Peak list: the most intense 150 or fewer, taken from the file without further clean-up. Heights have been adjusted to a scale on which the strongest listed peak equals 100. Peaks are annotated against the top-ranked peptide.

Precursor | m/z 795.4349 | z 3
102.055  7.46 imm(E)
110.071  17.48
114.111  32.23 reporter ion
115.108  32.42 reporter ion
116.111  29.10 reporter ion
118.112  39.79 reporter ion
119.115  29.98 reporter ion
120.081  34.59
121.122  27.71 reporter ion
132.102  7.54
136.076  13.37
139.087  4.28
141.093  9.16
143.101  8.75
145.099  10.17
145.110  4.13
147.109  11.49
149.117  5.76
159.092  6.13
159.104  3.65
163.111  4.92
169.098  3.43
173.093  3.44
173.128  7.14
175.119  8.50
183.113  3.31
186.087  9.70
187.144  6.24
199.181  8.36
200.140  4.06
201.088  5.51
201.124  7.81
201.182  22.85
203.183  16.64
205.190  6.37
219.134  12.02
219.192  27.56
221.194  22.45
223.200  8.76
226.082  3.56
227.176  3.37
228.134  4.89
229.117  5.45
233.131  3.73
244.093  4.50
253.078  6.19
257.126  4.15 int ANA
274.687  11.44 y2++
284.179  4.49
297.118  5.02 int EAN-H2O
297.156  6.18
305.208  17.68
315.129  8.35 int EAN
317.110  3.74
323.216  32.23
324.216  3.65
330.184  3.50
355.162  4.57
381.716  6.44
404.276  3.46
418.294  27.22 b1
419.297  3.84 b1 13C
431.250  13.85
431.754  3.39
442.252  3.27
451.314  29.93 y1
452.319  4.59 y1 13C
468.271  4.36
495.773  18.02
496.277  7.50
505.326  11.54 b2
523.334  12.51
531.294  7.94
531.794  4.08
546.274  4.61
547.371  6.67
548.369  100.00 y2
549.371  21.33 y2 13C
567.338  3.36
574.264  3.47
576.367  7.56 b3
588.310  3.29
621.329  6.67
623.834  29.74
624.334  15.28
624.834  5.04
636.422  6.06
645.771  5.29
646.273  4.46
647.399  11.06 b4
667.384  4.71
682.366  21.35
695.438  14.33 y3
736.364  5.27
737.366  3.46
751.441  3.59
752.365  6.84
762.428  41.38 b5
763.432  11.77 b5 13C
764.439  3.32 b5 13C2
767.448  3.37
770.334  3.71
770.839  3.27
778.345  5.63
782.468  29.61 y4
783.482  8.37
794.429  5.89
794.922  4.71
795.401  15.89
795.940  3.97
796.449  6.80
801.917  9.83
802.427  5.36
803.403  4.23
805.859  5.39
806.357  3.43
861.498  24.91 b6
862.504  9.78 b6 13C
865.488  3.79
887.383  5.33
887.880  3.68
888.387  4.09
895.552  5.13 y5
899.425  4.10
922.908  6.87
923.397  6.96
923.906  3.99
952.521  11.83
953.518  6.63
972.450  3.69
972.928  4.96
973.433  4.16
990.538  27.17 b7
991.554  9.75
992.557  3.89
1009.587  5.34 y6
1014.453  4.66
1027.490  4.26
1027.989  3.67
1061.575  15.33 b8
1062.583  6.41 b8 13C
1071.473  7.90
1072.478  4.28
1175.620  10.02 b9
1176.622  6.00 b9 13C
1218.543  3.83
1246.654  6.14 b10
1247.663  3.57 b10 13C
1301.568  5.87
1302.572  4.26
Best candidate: (+304.21)-LSAADVEANAENLSFPK(+304.21) 0.99
Precursor error: -0.7 ppm; Intensity explained: 43%; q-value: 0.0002; Protein: Pyruvate carboxylase (C7M84_013646, A0A3R7SN98); Neutral mass: 2383.283 Da

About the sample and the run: The origin of the sample is Penaeus vannamei. The proteins underwent trypsin digestion. The experiment used Q Exactive HF as its mass spectrometer.